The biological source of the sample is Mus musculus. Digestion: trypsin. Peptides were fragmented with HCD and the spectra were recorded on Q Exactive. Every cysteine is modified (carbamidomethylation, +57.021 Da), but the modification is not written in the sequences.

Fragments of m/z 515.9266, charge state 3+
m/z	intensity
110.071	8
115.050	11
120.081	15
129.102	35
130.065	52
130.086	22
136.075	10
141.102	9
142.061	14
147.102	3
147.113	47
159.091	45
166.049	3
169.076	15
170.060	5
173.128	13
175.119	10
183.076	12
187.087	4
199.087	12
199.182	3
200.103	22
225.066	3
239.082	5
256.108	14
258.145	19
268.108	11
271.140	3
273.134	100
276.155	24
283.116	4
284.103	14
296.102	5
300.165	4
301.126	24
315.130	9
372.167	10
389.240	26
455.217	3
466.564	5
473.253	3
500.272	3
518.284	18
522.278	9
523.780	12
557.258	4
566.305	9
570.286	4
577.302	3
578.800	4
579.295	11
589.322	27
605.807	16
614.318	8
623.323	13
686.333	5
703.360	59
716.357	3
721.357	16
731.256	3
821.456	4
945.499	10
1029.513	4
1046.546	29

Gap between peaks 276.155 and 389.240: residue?
The step is 113.085; leucine or isoleucine (L/I) has residue mass 113.084 and matches it.

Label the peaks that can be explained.
147.113  y1 +K
276.155  y2 +E
389.240  y3 +L
518.284  y4 +E
589.322  y5 +A
703.360  y6 +N
945.499  y7 +K[GG]
473.253  y7²⁺
1046.546  y8 +T
523.780  y8²⁺
623.323  y10²⁺ +AQ
716.357  y11²⁺ +W
301.126  b2 +NW
372.167  b3 +A
129.102  y1-H2O
130.086  y1-NH3
258.145  y2-H2O
500.272  y4-H2O
686.333  y6-NH3
1029.513  y8-NH3
578.800  y9-H2O²⁺
579.295  y9-NH3²⁺
614.318  y10-H2O²⁺
283.116  b2-H2O
284.103  b2-NH3
273.134  a2
200.103  int AQ
315.130  int NAE
159.091  W immonium

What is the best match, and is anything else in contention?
{"NWAQTK[GG]NAELEK": "almost certain"}

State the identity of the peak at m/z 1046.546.
For m/z 1046.546, the assignment is y8: the last 8 residues (TKNAELEK), charge 1+.